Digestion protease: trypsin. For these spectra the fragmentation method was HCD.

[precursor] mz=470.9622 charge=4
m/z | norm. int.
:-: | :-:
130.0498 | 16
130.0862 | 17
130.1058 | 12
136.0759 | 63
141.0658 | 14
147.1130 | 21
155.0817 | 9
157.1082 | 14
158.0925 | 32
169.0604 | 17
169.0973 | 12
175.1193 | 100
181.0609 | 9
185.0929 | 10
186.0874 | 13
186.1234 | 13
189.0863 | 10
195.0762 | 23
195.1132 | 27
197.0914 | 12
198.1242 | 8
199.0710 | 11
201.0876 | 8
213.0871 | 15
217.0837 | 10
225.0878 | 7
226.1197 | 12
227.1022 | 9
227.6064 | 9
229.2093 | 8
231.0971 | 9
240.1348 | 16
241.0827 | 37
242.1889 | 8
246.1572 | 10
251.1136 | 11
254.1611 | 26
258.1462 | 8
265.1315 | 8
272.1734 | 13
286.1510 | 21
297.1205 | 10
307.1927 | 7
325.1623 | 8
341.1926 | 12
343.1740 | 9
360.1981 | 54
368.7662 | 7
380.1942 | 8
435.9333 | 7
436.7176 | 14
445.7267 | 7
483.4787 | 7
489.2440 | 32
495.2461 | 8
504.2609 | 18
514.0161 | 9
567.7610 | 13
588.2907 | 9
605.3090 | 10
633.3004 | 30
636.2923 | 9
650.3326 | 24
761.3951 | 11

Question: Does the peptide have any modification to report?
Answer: Negative.

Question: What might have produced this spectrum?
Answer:
1. RPSYEKEEDEEEGQR [0.99]

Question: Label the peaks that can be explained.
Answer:
  136.0759 Y immonium
  157.1082 y1-H2O
  158.0925 y1-NH3
  175.1193 y1
  185.0929 PS internal
  186.0874 GQ internal
  240.1348 EK-H2O internal
  254.1611 b2
  258.1462 EK internal
  286.1510 y2-NH3
  341.1926 b3
  343.1740 y3-NH3
  360.1981 y3
  436.7176 b7-H2O^2+
  445.7267 b7^2+
  489.2440 y4
  504.2609 b4
  567.7610 b9^2+
  605.3090 a5
  633.3004 b5
  761.3951 b6

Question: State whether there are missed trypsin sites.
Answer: 1, namely after K6.

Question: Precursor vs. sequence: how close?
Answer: +0.7 ppm, based on a calculated m/z of 470.9619.